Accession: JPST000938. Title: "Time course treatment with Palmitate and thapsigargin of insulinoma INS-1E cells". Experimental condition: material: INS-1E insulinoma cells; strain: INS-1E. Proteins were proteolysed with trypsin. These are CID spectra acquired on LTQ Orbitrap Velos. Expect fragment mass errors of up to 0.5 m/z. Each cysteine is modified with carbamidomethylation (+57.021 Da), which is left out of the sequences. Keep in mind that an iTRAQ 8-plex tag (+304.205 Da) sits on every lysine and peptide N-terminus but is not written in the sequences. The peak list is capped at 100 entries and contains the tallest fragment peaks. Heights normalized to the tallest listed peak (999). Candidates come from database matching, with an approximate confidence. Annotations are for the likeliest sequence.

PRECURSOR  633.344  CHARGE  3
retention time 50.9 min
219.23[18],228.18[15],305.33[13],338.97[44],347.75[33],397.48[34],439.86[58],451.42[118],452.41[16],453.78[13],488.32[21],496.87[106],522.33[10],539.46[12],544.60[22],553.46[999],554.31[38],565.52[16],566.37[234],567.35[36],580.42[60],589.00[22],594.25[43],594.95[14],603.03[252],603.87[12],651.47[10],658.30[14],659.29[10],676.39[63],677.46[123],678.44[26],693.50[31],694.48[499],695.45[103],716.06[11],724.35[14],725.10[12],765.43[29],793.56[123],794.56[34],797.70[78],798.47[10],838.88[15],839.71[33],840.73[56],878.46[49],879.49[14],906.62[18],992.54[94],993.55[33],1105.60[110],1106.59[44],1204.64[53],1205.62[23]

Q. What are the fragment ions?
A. 347.75 = y3 2+, 397.48 = y4 2+, 439.86 = b5 2+, 451.42 = y1, 452.41 = y1 isotope, 496.87 = b6 2+, 522.33 = b2, 553.46 = b7 2+, 566.37 = y2, 603.03 = b8 2+, 676.39 = y3-H2O, 677.46 = y3-NH3, 678.44 = y3-NH3 isotope, 694.48 = y3, 695.45 = y3 isotope, 765.43 = b4, 793.56 = y4, 794.56 = y4 isotope, 878.46 = b5, 879.49 = b5 isotope, 906.62 = y5, 992.54 = b6, 993.55 = b6 isotope, 1105.60 = b7, 1106.59 = b7 isotope, 1204.64 = b8, 1205.62 = b8 isotope

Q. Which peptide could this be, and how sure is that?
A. {"GCENLNLVQDK": "confident, 99%"}

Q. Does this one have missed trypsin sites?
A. The peptide contains none.

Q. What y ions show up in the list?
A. y1, y2, y3, y4 and y5.

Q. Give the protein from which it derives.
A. Nuclear FMR1 interacting protein 2 (Nufip2, D3ZC82, Rattus norvegicus), residues 233 to 243.

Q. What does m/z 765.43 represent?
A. m/z 765.43 is identified as b4, representing the first 4 residues (GCEN), charge 1+.